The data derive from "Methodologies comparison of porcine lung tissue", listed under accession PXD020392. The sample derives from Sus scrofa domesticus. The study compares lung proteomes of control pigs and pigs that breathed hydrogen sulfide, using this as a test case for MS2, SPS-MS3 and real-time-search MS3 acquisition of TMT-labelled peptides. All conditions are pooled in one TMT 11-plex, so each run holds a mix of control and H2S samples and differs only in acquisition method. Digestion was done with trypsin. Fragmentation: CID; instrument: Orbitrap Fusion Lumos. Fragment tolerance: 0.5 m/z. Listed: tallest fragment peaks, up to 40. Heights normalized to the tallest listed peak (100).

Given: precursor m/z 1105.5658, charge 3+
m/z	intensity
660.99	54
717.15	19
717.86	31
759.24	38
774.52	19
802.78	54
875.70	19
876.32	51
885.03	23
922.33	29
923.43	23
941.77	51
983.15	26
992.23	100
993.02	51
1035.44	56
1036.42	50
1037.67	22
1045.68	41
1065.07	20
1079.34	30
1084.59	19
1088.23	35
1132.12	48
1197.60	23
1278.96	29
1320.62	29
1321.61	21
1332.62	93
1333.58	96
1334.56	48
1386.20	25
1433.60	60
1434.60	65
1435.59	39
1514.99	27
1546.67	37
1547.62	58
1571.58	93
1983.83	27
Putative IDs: {"(tmt)-SELSGNFEQVILGM(ox)MTPTVLYDVQELR": "more likely than not, 80%", "(tmt)-SELSGNFEQVILGMM(ox)TPTVLYDVQELR": "less likely, 10%"}
Localization is not certain.
Interpreted peaks under the best match: 717.15 y12^2 or b11^2, 759.24 y6, 802.78 b13^2, 876.32 b14^2, 885.03 y15^2, 922.33 y7, 941.77 y16^2 or b15^2, 983.15 b16-H2O^2, 992.23 b16^2, 1035.44 y8, 1197.60 b20^2, 1278.96 b21^2, 1320.62 b10, 1321.61 b10+i, 1332.62 y11, 1333.58 y11+i, 1386.20 b23^2, 1433.60 y12 or b11, 1546.67 b12